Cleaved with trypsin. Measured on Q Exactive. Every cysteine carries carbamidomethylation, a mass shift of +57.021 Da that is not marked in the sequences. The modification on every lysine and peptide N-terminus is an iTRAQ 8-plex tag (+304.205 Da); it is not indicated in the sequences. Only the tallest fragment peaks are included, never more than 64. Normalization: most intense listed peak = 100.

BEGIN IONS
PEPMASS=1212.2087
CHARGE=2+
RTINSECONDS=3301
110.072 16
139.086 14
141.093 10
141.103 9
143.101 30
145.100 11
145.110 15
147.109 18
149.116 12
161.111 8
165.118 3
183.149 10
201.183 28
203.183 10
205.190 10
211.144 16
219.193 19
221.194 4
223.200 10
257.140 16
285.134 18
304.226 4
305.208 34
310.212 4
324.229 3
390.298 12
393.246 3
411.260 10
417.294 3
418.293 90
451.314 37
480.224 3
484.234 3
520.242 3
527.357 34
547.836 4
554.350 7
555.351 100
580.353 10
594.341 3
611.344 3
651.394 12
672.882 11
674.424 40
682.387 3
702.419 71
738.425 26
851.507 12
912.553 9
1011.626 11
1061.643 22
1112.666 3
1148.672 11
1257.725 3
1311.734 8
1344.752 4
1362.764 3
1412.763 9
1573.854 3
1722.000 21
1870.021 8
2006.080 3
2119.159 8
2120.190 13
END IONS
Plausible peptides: not identified